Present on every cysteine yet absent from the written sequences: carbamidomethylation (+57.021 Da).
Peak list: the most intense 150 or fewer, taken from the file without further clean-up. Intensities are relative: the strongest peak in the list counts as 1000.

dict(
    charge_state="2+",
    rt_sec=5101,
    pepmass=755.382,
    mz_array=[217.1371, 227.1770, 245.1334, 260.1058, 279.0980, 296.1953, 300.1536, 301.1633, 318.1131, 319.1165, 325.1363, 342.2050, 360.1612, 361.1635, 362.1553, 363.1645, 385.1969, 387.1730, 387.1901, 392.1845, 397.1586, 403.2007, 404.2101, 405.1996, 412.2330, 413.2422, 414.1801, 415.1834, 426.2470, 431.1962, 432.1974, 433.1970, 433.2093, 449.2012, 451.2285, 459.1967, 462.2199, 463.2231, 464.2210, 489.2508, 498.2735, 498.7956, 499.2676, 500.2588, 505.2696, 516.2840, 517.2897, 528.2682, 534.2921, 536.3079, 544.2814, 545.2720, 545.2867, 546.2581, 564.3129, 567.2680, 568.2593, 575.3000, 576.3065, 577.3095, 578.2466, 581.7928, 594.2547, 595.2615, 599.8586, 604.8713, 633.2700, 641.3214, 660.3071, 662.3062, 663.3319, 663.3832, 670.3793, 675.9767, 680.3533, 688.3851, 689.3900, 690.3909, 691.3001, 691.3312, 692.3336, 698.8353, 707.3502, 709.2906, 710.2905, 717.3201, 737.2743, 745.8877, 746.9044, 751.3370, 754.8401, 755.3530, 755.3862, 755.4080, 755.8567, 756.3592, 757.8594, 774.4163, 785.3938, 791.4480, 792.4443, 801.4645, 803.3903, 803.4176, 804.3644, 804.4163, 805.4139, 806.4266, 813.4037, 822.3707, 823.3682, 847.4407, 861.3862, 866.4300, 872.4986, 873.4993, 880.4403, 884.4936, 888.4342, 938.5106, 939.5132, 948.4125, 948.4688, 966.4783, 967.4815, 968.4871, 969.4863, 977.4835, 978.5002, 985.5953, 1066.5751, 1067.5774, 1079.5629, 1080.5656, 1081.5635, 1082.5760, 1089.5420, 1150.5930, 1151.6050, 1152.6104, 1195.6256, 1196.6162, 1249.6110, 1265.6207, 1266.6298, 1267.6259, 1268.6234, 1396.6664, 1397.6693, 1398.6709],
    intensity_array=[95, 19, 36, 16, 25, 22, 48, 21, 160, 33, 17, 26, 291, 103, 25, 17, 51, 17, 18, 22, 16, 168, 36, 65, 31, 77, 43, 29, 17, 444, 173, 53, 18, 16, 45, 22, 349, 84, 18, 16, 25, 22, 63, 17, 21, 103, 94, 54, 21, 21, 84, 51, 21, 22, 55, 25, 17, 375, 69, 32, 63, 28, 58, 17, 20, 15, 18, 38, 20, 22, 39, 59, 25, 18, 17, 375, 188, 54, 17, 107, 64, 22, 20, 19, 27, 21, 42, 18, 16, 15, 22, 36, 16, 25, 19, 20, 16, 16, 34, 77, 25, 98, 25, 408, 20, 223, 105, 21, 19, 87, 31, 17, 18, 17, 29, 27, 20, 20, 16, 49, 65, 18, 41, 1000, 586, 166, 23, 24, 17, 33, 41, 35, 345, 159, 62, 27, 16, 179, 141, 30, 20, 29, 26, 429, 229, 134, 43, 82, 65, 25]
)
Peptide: IMDAIYDLLGEEK (confident)
PTMs: none; Molecular formula: C67H108N14O23S; Share of listed intensity explained: 75%; Backbone bonds with an ion: 10 of 12; Stretches of unproven order: E11-K13
Ion assignments: {"217.1371": "a2+", "227.1770": "int. LL", "245.1334": "b2+", "279.0980": "int. YD", "300.1536": "int. DAI", "318.1131": "int. MDA", "319.1165": "int. MDA isotope", "342.2050": "int. DLL", "360.1612": "b3+", "361.1635": "b3+ isotope", "387.1901": "y3-H2O+", "392.1845": "int. IYD", "403.2007": "a4+", "405.1996": "y3+", "413.2422": "int. LLGE", "431.1962": "b4+", "432.1974": "b4+ isotope", "433.1970": "b4+ 2nd isotope", "462.2199": "y4+", "463.2231": "y4+ isotope", "505.2696": "int. IYDL", "516.2840": "a5+", "544.2814": "b5+", "545.2867": "b5+ isotope", "575.3000": "y5+", "576.3065": "y5+ isotope", "577.3095": "y5+ 2nd isotope", "670.3793": "y6-H2O+", "688.3851": "y6+", "689.3900": "y6+ isotope", "690.3909": "y6+ 2nd isotope", "698.8353": "y12++", "707.3502": "b6+", "785.3938": "y7-H2O+", "803.4176": "y7+", "804.3644": "b7-H2O+", "804.4163": "y7+ isotope", "805.4139": "y7+ 2nd isotope", "822.3707": "b7+", "823.3682": "b7+ isotope", "948.4688": "y8-H2O+", "966.4783": "y8+", "967.4815": "y8+ isotope", "968.4871": "y8+ 2nd isotope", "969.4863": "y8+ 3rd isotope", "1079.5629": "y9+", "1080.5656": "y9+ isotope", "1081.5635": "y9+ 2nd isotope", "1082.5760": "y9+ 3rd isotope", "1150.5930": "y10+", "1151.6050": "y10+ isotope", "1152.6104": "y10+ 2nd isotope", "1265.6207": "y11+", "1266.6298": "y11+ isotope", "1267.6259": "y11+ 2nd isotope", "1268.6234": "y11+ 3rd isotope", "1396.6664": "y12+", "1397.6693": "y12+ isotope", "1398.6709": "y12+ 2nd isotope"}

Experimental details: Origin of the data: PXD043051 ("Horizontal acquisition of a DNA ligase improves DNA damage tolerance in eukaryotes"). The sample was taken from Adineta vaga. The sample: material: whole animal soluble protein extract. Digestion of the proteins employed trypsin. The instrument used was timsTOF Pro.